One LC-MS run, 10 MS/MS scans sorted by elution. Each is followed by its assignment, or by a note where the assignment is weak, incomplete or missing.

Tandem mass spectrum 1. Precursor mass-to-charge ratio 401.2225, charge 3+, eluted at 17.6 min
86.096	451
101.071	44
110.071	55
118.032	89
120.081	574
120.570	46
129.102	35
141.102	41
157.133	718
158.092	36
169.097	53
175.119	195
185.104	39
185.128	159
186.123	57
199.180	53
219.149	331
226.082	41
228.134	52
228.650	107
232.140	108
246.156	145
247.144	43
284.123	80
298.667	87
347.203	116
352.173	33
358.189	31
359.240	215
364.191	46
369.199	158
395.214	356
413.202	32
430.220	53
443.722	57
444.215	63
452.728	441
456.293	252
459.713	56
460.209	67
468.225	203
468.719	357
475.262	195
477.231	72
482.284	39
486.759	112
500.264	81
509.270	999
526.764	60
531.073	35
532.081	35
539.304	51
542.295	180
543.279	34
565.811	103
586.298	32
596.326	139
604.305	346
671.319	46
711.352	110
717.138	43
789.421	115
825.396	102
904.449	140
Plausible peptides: {"ALLDK[Carbamidomethyl]EQTAR": 0.75}
Identified fragments: immonium L/I (86.096), immonium Q (101.071), a2 (157.133), y1-NH3 (158.092), y1 (175.119), b2 (185.128), y2 (246.156), y3 (347.203), y6²⁺ (395.214), y7-H2O²⁺ (443.722), y7-NH3²⁺ (444.215), y7²⁺ (452.728), y4 (475.262), y8-H2O²⁺ (500.264), y8²⁺ (509.270), int(LDK[Carbamidomethyl]E) (543.279), y9²⁺ (565.811), y5-H2O (586.298), y5 (604.305), y6 (789.421), y7 (904.449)

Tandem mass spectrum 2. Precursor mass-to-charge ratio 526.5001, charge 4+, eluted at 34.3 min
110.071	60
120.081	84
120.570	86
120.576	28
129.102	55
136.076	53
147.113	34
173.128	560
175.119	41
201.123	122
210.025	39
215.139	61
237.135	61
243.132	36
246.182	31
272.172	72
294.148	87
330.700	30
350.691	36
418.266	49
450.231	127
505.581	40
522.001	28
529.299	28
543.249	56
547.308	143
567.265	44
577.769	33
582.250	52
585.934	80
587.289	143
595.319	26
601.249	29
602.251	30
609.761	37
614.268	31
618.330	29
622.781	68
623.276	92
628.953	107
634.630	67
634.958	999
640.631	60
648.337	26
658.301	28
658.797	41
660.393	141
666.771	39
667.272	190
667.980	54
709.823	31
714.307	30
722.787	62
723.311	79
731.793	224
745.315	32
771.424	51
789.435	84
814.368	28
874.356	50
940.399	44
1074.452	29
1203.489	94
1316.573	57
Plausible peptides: {"TVFQSRDDIN[Ammonia-loss]DEIHTSSR": 0.65}
Identified fragments: immonium H (110.071), immonium F (120.081), a2 (173.128), y1 (175.119), b2 (201.123), int(EI-CO) (215.139), int(EI) (243.132), y5²⁺ (294.148), y6²⁺ (350.691), y4 (450.231), parent-H2O⁴⁺ (522.001), y14³⁺ (543.249), y10²⁺ (577.769), y15³⁺ (585.934), y5 (587.289), y16³⁺ (634.958), y17³⁺ (667.980), y14²⁺ (814.368)

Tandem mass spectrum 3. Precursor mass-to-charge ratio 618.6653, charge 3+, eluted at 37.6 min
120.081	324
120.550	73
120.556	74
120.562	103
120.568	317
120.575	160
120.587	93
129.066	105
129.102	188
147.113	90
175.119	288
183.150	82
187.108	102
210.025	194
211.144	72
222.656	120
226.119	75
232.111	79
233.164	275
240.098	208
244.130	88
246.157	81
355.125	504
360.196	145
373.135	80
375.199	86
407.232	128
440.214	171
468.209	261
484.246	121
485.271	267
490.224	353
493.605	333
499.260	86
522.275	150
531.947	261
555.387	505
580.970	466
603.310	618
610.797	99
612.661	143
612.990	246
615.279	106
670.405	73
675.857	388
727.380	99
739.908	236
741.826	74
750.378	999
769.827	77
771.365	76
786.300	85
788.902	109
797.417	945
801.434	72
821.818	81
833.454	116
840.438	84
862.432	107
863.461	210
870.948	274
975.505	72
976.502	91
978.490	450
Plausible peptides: {"LFDKIH[Carbamidomethyl]C[Carbamidomethyl]VNPEIRR": 0.70}
Identified fragments: immonium F (120.081), y1 (175.119), y3²⁺ (222.656), a2 (233.164), b4-NH3²⁺ (244.130), int(VNPE) (440.214), y11³⁺ (493.605), y8²⁺ (522.275), y12³⁺ (531.947), y13³⁺ (580.970), y9-NH3²⁺ (610.797), parent-H2O³⁺ (612.661), parent-NH3³⁺ (612.990), y5 (670.405), y10²⁺ (675.857), y11²⁺ (739.908), y12-NH3²⁺ (788.902), y12²⁺ (797.417), b13²⁺ (840.438), y13-NH3²⁺ (862.432), y13²⁺ (870.948)

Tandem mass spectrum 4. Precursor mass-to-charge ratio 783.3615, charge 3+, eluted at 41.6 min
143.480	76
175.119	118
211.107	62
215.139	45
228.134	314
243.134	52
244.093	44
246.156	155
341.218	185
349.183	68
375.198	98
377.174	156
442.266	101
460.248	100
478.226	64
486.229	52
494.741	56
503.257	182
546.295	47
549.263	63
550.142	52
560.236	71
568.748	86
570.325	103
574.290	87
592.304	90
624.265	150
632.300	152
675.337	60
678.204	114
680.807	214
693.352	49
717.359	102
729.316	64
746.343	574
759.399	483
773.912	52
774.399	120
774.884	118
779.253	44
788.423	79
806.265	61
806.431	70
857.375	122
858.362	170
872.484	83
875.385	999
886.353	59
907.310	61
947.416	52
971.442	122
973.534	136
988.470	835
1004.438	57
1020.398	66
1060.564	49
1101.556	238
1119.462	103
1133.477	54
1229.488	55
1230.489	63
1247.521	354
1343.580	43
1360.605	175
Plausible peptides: {"VQLTQM[Oxidation]DDD[Carbamidomethyl]QLLENEQEAR": 0.35, "VQLTQM[Oxidation]DD[Carbamidomethyl]DQLLENEQEAR": 0.20, "VQLTQM[Oxidation]D[Carbamidomethyl]DDQLLENEQEAR": 0.20}
Identified fragments (first sequence): y1 (175.119), b2-NH3 (211.107), int(LT) (215.139), b2 (228.134), int(LE) (243.134), int(EN) (244.093), y2 (246.156), b3 (341.218), y3 (375.198), b4 (442.266), y4-NH3 (486.229), y8²⁺ (494.741), y4 (503.257), int(M[Oxidation]DDD[Carbamidomethyl]) (550.142), b5 (570.325), y5 (632.300), b6 (717.359), y6-NH3 (729.316), y6 (746.343), y7-H2O (857.375), y7-NH3 (858.362), y7 (875.385), b8 (947.416), y8-NH3 (971.442), y8 (988.470), y16²⁺ (1004.438), y9 (1101.556), b9 (1119.462), b10-NH3 (1230.489), b10 (1247.521), b11-NH3 (1343.580), b11 (1360.605)

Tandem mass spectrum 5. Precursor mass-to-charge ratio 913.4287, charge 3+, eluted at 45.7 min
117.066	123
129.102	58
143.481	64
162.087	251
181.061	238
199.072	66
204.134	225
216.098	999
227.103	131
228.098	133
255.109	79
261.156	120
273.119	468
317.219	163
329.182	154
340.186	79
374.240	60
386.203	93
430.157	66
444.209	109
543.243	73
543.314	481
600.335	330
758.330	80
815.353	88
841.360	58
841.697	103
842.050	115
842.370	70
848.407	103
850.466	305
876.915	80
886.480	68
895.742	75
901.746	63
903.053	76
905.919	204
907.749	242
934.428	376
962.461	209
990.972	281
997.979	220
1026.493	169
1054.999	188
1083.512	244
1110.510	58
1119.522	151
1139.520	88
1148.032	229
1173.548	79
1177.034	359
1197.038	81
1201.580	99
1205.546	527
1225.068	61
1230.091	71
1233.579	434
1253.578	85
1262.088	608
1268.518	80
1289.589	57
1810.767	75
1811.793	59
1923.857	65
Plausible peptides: {"SQLDENAIDE[Carbamidomethyl]QESYRNM[Oxidation]VPEIGK": 0.15, "SQLDENAIDEQE[Carbamidomethyl]SYRNM[Oxidation]VPEIGK": 0.15, "SQLDE[Carbamidomethyl]NAIDEQESYRNM[Oxidation]VPEIGK": 0.15, "SQLDENAID[Carbamidomethyl]EQESYRNM[Oxidation]VPEIGK": 0.10}
Identified fragments (first sequence): y1-H2O (129.102), b2-NH3 (199.072), y2 (204.134), b2 (216.098), int(PE) (227.103), y3 (317.219), b3 (329.182), int(PEI) (340.186), y7-H2O²⁺ (386.203), int(DE[Carbamidomethyl]Q) (430.157), b4 (444.209), int(IDE[Carbamidomethyl]Q) (543.243), y5 (543.314), b7 (758.330), y14²⁺ (876.915), parent-NH3³⁺ (907.749), y15²⁺ (934.428), y16²⁺ (990.972), y17²⁺ (1026.493), y18²⁺ (1083.512), y19-NH3²⁺ (1139.520), y19²⁺ (1148.032), y20-CH4SO²⁺ (1173.548), y20-NH3²⁺ (1197.038), y20²⁺ (1205.546), y21-CH4SO²⁺ (1230.091), y21-NH3²⁺ (1253.578), y21²⁺ (1262.088)

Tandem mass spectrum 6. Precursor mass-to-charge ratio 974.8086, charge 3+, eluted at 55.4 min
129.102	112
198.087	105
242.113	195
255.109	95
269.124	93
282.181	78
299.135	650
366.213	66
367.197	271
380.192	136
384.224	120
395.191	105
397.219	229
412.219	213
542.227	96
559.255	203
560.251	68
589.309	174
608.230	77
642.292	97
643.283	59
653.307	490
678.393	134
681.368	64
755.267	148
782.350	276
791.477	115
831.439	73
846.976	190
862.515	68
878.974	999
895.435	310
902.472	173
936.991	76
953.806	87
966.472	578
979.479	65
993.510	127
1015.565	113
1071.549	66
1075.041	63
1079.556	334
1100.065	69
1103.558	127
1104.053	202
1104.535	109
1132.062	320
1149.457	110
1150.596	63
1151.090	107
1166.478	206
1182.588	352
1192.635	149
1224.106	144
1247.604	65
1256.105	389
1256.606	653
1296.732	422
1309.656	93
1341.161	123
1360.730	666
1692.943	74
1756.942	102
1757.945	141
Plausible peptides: none found

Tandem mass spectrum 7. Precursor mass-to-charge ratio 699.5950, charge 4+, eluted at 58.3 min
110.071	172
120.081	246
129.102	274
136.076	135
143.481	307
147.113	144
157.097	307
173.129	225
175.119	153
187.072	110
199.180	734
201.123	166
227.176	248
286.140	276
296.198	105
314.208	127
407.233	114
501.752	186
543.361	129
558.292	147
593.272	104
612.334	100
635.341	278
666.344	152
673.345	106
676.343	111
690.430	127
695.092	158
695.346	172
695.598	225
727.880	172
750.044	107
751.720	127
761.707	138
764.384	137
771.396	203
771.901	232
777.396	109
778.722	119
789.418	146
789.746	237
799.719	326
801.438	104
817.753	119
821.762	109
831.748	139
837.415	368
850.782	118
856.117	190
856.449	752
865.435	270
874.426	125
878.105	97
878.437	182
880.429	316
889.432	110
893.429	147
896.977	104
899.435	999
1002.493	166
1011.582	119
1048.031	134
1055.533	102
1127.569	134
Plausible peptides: {"VGELNC[Propionamide]FEYKSPLEIHTIEDM[Oxidation]IK": 0.65}
Identified fragments: immonium H (110.071), immonium F (120.081), a2 (129.102), immonium Y (136.076), y1 (147.113), b2 (157.097), int(GE) (187.072), b3 (286.140), y3 (407.233), y8²⁺ (501.752), y9²⁺ (558.292), parent-H2O⁴⁺ (695.092), parent-NH3⁴⁺ (695.346), parent-NH3⁴⁺+i (695.598), y12²⁺ (727.880), y18³⁺ (761.707), y6 (764.384), y13²⁺ (771.396), y13²⁺+i (771.901), y19³⁺ (799.719), y7-CH4SO (801.438), y20³⁺ (837.415), y7 (865.435), y21³⁺ (880.429), y22³⁺ (899.435), y8 (1002.493)

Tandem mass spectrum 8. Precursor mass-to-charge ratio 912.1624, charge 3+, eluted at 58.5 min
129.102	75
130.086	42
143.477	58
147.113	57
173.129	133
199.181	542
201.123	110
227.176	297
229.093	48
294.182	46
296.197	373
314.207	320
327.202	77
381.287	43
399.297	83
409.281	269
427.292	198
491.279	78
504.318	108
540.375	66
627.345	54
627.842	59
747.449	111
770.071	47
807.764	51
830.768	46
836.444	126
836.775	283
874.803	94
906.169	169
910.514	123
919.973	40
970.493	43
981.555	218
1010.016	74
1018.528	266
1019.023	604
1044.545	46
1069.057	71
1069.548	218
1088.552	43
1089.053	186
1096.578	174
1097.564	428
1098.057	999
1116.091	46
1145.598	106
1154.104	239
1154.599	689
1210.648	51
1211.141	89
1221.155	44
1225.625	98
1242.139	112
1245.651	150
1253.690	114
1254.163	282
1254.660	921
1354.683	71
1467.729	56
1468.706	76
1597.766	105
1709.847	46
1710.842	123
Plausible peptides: {"IISILGTPTKLENEQ[Deamidated]DAYSRPLFK": 0.95}
Monoisotopic mass: 2733.4589 Da; Species: Caenorhabditis elegans
Identified fragments: y1-H2O (129.102), y1-NH3 (130.086), y1 (147.113), int(IS-CO) (173.129), a2 (199.181), int(IS) (201.123), b2 (227.176), y2 (294.182), b3-H2O (296.197), b3 (314.207), int(PTK) (327.202), a4 (399.297), b4-H2O (409.281), b4 (427.292), y8²⁺ (491.279), y4 (504.318), b5 (540.375), y6 (747.449), y21³⁺ (807.764), y22³⁺ (836.775), parent-H2O³⁺ (906.169), y7 (910.514), y15²⁺ (919.973), y16²⁺ (970.493), y8 (981.555), y17-H2O²⁺ (1010.016), y17²⁺ (1019.023), y18²⁺ (1069.548), y19-H2O²⁺ (1089.053), y9 (1096.578), y19²⁺ (1098.057), b20²⁺ (1116.091), y20-H2O²⁺ (1145.598), y20²⁺ (1154.599), y21²⁺ (1211.141), b22²⁺ (1221.155), y10 (1225.625), y22-H2O²⁺ (1245.651), y22²⁺ (1254.660), y11 (1354.683), y12 (1468.706), y13 (1597.766), y14 (1710.842)

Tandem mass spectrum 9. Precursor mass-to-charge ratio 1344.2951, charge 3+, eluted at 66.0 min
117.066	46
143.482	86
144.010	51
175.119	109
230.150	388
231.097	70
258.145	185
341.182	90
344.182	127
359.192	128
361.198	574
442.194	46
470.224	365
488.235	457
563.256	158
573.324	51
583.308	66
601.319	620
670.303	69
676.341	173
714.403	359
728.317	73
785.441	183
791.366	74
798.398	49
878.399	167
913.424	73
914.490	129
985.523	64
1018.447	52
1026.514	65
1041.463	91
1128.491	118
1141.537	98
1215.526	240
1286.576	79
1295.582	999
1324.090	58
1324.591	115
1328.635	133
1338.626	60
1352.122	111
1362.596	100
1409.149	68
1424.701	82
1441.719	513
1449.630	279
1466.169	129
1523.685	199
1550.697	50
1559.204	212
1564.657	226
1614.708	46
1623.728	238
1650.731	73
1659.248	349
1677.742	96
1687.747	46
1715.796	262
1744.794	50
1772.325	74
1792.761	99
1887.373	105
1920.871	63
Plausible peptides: {"[Carbamidomethyl]-SITEIIAEADNNIPSEQIDKDIDSFSSYSDISDWR": 0.75}
Identified fragments: a1 (117.066), y1 (175.119), a2 (230.150), int(TE) (231.097), b2 (258.145), b3-H2O (341.182), int(ITE) (344.182), b3 (359.192), y2 (361.198), int(PSEQ) (442.194), b4-H2O (470.224), b4 (488.235), y4 (563.256), a5 (573.324), b5-H2O (583.308), b5 (601.319), int(PSEQID) (670.303), y5 (676.341), b6 (714.403), b7 (785.441), y6 (791.366), y7 (878.399), b8 (914.490), b9 (985.523), y17²⁺ (1018.447), y8 (1041.463), y9 (1128.491), y10 (1215.526), y22-H2O²⁺ (1286.576), y22²⁺ (1295.582), b12 (1328.635), parent-NH3³⁺ (1338.626), y23²⁺ (1352.122), y11 (1362.596), y24²⁺ (1409.149), b13-NH3 (1424.701), b13 (1441.719), y12 (1449.630), y25²⁺ (1466.169), y26²⁺ (1523.685), y27-NH3²⁺ (1550.697), y27²⁺ (1559.204), y13 (1564.657), y28-H2O²⁺ (1614.708), y28²⁺ (1623.728), y29-NH3²⁺ (1650.731), y29²⁺ (1659.248), y14 (1677.742), y30²⁺ (1715.796), y31²⁺ (1772.325), y15 (1792.761), y33²⁺ (1887.373), y16 (1920.871)

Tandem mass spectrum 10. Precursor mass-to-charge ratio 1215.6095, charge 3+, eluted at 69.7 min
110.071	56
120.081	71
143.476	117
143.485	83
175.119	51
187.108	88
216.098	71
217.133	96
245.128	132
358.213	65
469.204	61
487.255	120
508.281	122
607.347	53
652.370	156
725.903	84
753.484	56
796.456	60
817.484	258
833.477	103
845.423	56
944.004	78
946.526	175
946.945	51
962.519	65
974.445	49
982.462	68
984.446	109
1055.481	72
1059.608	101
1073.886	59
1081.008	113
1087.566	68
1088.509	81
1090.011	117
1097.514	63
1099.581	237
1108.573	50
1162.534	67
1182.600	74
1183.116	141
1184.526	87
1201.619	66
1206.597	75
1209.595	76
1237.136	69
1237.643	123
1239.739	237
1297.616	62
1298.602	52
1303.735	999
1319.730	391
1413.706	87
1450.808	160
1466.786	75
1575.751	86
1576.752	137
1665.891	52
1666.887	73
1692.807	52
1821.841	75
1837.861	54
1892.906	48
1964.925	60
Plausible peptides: no confident match

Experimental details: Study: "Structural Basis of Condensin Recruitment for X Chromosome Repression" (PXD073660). The material is from Caenorhabditis elegans. The sample: treatment: BS3 cross-linking; dose: 0.5 mM BS3; extract: in-gel trypsin digest of cross-linked bands. Proteolysis: trypsin. Instrument for these spectra: Orbitrap Ascend.